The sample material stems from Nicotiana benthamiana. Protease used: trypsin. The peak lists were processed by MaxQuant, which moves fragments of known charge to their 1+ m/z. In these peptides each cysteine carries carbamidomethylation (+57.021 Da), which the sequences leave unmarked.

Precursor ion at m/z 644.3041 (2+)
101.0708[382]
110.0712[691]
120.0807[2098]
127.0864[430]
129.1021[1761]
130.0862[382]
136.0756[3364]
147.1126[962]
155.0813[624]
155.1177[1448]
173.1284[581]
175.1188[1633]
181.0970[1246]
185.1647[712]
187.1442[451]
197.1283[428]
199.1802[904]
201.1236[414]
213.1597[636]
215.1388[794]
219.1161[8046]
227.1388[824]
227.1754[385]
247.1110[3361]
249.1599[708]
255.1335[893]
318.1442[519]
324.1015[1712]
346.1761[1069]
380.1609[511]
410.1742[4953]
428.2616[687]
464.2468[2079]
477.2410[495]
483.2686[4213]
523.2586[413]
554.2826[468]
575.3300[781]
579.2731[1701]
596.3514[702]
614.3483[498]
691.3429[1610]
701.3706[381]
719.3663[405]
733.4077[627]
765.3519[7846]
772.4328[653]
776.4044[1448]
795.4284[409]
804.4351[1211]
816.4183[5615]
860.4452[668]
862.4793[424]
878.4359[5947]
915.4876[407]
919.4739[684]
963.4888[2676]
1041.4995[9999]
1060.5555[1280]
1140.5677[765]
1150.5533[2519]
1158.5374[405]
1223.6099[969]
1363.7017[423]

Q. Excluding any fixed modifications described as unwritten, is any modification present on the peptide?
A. Yes, as follows: oxidation on M1.

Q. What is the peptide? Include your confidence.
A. M[Oxidation]VYIWDTTSR
Confidence: 99%

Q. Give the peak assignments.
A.
136.0756,immonium Y
175.1188,y1
219.1161,a2
247.1110,b2
346.1761,y3-17
410.1742,b3
464.2468,y4
523.2586,b4
579.2731,y5
765.3519,y6
878.4359,y7
1041.4995,y8
1140.5677,y9

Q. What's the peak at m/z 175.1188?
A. The annotation at m/z 175.1188 is y1, which stands for the last residue (R), charge 1+.

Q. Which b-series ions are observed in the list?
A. b2, b3 and b4.

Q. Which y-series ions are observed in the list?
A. y1, y4, y5, y6, y7, y8 and y9.